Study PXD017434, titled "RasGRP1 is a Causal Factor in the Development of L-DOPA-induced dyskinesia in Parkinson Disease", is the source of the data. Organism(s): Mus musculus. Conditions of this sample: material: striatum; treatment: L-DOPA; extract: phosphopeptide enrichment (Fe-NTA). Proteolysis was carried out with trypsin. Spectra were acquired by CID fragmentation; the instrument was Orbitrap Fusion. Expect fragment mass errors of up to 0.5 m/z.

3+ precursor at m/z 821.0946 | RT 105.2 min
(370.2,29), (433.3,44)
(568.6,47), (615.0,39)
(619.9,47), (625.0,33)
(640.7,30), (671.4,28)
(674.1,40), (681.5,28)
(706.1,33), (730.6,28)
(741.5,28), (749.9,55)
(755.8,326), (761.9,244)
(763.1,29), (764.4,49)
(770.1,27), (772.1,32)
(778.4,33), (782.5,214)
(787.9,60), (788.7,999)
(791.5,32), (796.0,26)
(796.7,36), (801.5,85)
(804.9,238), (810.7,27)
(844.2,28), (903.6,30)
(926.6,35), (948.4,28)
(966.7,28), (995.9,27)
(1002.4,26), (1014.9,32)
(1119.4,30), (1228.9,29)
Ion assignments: b(2)-H3PO4 (370.2); b(6)-H3PO4++ (568.6); y(9)++ (615.0); b(7)-H3PO4++ (625.0); y(10)++ (671.4); b(7)++ (674.1); b(8)-H3PO4++ (681.5); y(11)-H3PO4++ (706.1); b(8)++ (730.6); b(9)-H3PO4++ (749.9); y(5) (764.4); precursor-H3PO4+++ (788.7); b(11)-H3PO4++ (844.2); y(7) (1002.4); b(13)++ (1014.9)
Top candidate: [+229.1629]-GT[+79.9663]QK[+229.1629]S[+79.9663]IIIHTSEDGK[+229.1629]
P(correct): 0.99
Modifications: a TMT 6/10/11-plex tag on the N-terminus, phosphorylation on T2, a TMT 6/10/11-plex tag on K4, phosphorylation on S5 and a TMT 6/10/11-plex tag on K15; Chemical formula: C92[13C]12H178N23[15N]3O37P2; Share of listed intensity explained: 46%; Backbone bonds with an ion: 6 of 14; Source protein: Cannabinoid receptor 1 (Cnr1, P47746); Taxon: Mus musculus; Measured neutral mass: 2460.262 Da